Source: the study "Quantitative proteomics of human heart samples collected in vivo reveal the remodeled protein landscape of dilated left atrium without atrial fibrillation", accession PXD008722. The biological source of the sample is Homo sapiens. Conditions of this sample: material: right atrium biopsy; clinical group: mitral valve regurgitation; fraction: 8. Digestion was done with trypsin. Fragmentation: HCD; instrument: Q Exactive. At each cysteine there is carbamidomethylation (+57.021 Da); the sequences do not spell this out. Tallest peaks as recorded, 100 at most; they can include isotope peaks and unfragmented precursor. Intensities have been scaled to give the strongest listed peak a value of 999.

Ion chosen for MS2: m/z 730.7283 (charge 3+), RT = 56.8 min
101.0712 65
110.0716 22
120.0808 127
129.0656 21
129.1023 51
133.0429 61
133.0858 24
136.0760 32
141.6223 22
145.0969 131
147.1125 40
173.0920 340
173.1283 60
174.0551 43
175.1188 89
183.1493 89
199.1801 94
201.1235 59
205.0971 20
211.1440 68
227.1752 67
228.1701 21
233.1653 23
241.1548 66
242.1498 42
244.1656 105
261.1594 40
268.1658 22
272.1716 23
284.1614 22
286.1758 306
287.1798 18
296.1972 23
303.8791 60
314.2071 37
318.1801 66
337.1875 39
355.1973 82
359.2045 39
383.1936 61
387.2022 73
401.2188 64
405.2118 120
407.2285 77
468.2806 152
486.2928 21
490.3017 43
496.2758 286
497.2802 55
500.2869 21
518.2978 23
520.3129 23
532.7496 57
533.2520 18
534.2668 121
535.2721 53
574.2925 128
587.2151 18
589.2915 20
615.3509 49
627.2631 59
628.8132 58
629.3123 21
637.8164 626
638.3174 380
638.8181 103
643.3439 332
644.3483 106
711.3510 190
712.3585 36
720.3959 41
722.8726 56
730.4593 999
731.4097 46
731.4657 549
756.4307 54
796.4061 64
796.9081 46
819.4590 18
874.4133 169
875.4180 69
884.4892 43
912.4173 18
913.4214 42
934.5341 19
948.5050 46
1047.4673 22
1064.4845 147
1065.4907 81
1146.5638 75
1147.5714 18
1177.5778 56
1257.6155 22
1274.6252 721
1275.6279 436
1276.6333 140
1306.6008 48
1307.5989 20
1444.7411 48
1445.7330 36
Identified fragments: immonium Q = 101.0712; immonium H = 110.0716; immonium F = 120.0808; immonium Y = 136.0760; a2 = 145.0969; b2 = 173.0920; LS-CO internal = 173.1283; y1 = 175.1188; IP-CO internal = 183.1493; LL-CO internal = 199.1801; LS internal = 201.1235; FG internal = 205.0971; IP internal = 211.1440; LL internal = 227.1752; LF-CO internal = 233.1653; LF internal = 261.1594; b3-H2O = 268.1658; y2 = 272.1716; b3 = 286.1758; b3+i = 287.1798; LLS-H2O internal = 296.1972; LLS internal = 314.2071; LFG internal = 318.1801; y3 = 359.2045; PLW(+3.99) internal = 401.2188; SLFG internal = 405.2118; b5-H2O = 468.2806; b5 = 486.2928; y8²⁺ = 532.7496; y8²⁺+i = 533.2520; y5 = 574.2925; y9²⁺ = 589.2915; y10-H2O²⁺ = 628.8132; y10-H2O²⁺+i = 629.3123; y10²⁺ = 637.8164; y10²⁺+i = 638.3174; y10²⁺+2i = 638.8181; y6 = 711.3510; y6+i = 712.3585; y12²⁺ = 722.8726; y13²⁺ = 796.4061; y13²⁺+i = 796.9081; y7 = 874.4133; y7+i = 875.4180; y8-NH3 = 1047.4673; y8 = 1064.4845; y8+i = 1065.4907; y9 = 1177.5778; y10-NH3 = 1257.6155; y10 = 1274.6252; y10+i = 1275.6279; y10+2i = 1276.6333; y12 = 1444.7411; y12+i = 1445.7330
What it could be: {"TALLSLFGIPLW(+3.99)YHSQSPR": "high"}
Monoisotopic mass: 2189.1633 Da
Precursor mass error: -0.1 ppm
Bond coverage: 14 of 18
Protein match: SUN domain-containing protein 2 (SUN2, Q9UH99)
Residues: 571-589
Species: Homo sapiens
Precursor neutral mass: 2189.163 Da